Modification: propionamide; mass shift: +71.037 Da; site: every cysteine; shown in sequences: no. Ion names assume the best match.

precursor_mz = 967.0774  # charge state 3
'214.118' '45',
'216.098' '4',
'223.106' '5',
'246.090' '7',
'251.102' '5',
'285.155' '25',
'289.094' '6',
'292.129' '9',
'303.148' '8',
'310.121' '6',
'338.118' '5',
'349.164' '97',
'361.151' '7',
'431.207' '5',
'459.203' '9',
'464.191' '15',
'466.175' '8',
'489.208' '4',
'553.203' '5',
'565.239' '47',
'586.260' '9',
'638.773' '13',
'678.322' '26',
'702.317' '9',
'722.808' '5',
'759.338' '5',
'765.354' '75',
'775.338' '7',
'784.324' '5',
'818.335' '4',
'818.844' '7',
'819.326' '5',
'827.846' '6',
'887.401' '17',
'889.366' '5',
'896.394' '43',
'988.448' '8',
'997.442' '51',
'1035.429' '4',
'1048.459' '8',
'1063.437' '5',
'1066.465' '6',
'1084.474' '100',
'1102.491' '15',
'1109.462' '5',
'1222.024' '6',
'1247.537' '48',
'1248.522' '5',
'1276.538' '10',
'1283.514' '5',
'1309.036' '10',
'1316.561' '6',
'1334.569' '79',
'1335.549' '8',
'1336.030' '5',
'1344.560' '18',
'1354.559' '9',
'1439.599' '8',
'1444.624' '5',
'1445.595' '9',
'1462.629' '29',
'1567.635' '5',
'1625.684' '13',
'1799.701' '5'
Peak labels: 214.118 b2+, 216.098 int. QS, 223.106 int. SY-CO, 246.090 int. AC, 251.102 int. SY, 285.155 b3+, 292.129 int. YQ, 303.148 int. CK, 310.121 int. CY-CO, 338.118 int. CY, 349.164 y2+, 431.207 a4+, 459.203 b4+, 464.191 y3+, 466.175 int. CYQ, 553.203 int. CYQS, 565.239 y4+, 678.322 y5+, 765.354 y6+, 818.844 b14++, 1066.465 b10-H2O+, 1084.474 b10+
Possible identities: {"NVACKNGQTN[Ammonia-loss]CYQSYSTM[Oxidation]SITDCR": "15%", "NVACKN[Ammonia-loss]GQTNCYQSYSTM[Oxidation]SITDCR": "15%", "NVACKNGQ[Ammonia-loss]TNCYQSYSTM[Oxidation]SITDCR": "10%"}

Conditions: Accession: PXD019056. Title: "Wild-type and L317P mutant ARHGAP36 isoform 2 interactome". The sample was obtained from Mus musculus. Conditions of this sample: strain: NIH-3T3; material: fibroblast cells; treatment: retroviral transduction of ARHGAP36-LAP; time: 24 hours after transduction; medium: DMEM with 10% calf serum; extract: LAP tandem affinity purification (anti-GFP and S-protein beads), on-bead digest. The proteins underwent trypsin digestion.